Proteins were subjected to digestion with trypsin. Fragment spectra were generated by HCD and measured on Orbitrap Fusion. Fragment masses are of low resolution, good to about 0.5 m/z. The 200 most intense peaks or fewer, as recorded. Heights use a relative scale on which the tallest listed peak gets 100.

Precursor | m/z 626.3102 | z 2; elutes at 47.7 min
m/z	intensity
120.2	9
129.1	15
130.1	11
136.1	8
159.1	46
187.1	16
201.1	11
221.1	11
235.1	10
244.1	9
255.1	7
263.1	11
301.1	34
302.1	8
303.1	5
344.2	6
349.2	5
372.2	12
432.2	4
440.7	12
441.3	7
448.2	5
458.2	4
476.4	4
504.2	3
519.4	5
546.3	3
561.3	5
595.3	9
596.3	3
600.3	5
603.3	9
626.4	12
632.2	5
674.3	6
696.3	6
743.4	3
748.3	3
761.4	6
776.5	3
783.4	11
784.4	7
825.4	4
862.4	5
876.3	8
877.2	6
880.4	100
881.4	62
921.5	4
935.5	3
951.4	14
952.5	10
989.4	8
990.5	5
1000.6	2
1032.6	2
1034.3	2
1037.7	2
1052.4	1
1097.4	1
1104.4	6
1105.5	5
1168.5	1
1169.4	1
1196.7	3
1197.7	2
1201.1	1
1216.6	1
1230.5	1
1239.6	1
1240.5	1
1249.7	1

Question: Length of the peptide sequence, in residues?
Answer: Residues: 12.

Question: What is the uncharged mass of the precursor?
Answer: Using (m/z − 1.00728) × 2, the mass is 1250.606 Da.

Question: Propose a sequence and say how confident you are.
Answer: GGWAPSTFVSSR, probability 99%

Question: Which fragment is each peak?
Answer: 349.2 y_3; 448.2 y_4; 595.3 y_5; 696.3 y_6; 783.4 y_7; 880.4 y_8; 440.7 y_8 2+; 951.4 y_9; 476.4 y_9 2+; 301.1 b_3; 372.2 b_4; 990.5 b_10; 244.1 y_2-H2O; 862.4 y_8-H2O; 344.2 a_4; 441.3 a_5; 120.2 Imm-F; 159.1 Imm-W; 596.3 y_5 iso1; 784.4 y_7 iso1; 881.4 y_8 iso1; 952.5 y_9 iso1

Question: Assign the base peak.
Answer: Ion: y_8. m/z: 880.4. Corresponds to the last 8 residues (PSTFVSSR), charge 1+.

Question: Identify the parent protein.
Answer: G-patch domain-containing protein (gpatch1.L, A0A974D322), residues 69 to 80.

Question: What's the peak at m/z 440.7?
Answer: Assignment for m/z 440.7: y_8 2+, i.e. the last 8 residues (PSTFVSSR), charge 2+.

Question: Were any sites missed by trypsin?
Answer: None.